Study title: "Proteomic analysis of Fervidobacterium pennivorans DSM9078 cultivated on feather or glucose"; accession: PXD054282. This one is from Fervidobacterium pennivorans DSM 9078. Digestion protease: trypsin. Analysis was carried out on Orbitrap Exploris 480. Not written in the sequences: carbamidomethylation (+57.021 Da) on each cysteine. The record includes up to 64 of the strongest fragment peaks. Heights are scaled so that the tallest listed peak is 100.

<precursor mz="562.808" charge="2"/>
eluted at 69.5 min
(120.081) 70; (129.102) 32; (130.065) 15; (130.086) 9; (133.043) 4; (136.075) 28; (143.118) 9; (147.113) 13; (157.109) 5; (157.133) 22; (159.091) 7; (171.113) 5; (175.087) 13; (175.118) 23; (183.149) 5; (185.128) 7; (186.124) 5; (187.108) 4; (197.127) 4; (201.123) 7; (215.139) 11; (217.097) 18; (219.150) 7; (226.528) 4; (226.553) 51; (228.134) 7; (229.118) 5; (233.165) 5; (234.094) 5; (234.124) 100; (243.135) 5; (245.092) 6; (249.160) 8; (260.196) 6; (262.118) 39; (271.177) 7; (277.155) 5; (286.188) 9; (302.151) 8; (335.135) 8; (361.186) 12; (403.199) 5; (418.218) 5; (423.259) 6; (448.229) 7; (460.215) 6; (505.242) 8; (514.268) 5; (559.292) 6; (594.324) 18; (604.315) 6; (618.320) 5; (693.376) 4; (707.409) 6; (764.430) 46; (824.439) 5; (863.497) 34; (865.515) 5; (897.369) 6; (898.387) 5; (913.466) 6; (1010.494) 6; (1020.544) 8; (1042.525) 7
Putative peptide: NFVGLGNYIK
P(correct): 0.99
Not ruled out: none in contention
Cleavages seen: 7 of 9
From protein: Permease component of ABC-type sugar transporter (Ferpe_1217, H9UCR2)
Location: 54-63
Order not fixed by the main ion series: N1-F2, G6-N7
Fragment assignments: 234.124 = a2, 120.081 = immonium F, 764.430 = y7, 262.118 = b2, 863.497 = y8, 129.102 = y1-H2O, 136.075 = immonium Y, 594.324 = y5, 147.113 = y1, 361.186 = b3, 130.086 = y1-NH3, 143.118 = int(GL-CO), 335.135 = int(GNY), 249.160 = int(YI-CO), 228.134 = int(GLG), 423.259 = y3, 707.409 = y6, 245.092 = b2-NH3, 260.196 = y2, 171.113 = int(GL), 514.268 = b5-NH3, 277.155 = int(YI)